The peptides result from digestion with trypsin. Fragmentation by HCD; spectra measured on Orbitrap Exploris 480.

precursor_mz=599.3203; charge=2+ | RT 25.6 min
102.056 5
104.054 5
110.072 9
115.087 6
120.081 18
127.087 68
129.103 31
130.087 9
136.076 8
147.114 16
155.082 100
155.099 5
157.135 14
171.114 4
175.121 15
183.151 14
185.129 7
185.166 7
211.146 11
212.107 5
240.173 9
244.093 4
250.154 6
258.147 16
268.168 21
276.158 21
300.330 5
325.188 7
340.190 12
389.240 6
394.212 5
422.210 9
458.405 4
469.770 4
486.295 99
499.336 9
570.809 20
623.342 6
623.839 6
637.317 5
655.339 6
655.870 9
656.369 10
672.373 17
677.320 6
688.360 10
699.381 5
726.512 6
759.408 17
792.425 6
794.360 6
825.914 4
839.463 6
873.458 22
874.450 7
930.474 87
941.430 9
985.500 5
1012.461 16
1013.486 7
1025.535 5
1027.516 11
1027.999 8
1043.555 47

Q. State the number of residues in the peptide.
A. Number of residues: 11.

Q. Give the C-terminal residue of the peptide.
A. Residue: lysine (K).

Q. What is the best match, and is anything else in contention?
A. GPLGNSWPIEK, secure, 99%

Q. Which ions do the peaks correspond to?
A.
| m/z | ion |
|---|---|
| 155.082 | b2 |
| 486.295 | y4 |
| 930.474 | y8 |
| 127.087 | a2 |
| 1043.555 | y9 |
| 129.103 | y1-H2O |
| 873.458 | y7 |
| 268.168 | b3 |
| 276.158 | y2 |
| 570.809 | y10++ |
| 672.373 | y5 |
| 759.408 | y6 |
| 258.147 | y2-H2O |
| 147.114 | y1 |
| 183.151 | int. PL-CO |
| 340.190 | int. PIE |
| 211.146 | int. PL |
| 422.210 | b5-NH3 |
| 130.087 | y1-NH3 |
| 240.173 | a3 |
| 325.188 | b4 |
| 655.339 | y5-NH3 |
| 250.154 | b3-H2O |
| 389.240 | y3 |
| 102.056 | imm E |
| 1025.535 | y9-H2O |
| 171.114 | int. LG |

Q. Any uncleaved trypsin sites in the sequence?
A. Zero.

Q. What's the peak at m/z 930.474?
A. The signal at m/z 930.474 corresponds to y8, namely the last 8 residues (GNSWPIEK), charge 1+.

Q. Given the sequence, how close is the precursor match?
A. Theory gives m/z 599.3168; the error is then +5.9 ppm.